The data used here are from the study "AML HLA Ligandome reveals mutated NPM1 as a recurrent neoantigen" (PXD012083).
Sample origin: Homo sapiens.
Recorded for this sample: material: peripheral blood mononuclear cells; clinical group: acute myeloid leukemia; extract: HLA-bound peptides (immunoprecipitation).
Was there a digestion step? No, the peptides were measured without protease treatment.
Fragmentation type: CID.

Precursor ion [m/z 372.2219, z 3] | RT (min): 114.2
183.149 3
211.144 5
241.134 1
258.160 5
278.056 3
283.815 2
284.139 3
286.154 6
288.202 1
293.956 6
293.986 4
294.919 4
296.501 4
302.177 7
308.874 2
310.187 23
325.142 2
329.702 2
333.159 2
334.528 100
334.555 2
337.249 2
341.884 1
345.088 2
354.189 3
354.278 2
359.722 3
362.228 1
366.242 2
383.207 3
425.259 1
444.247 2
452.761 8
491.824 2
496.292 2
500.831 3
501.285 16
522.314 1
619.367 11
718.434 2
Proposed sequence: LPWVPPHLR
Estimated probability: 99%
Modifications: none; Mass error: -0.8 ppm; Explained intensity: 74%; Bonds covered: 7 of 8; Protein: Coiled-coil domain-containing protein 22 (CCDC22, O60826); Location: 140-148; Species: Homo sapiens; Precursor neutral mass: 1113.644 Da
Fragment assignments:
  288.202 y2 +LR
  425.259 y3 +H
  522.314 y4 +P
  619.367 y5 +P
  310.187 y5++
  718.434 y6 +V
  359.722 y6++
  452.761 y7++ +W
  302.177 y7+++
  501.285 y8++ +P
  334.528 y8+++
  211.144 b2 +LP
  496.292 b4 +WV
  444.247 y7-NH3++
  183.149 a2
  383.207 int. PWV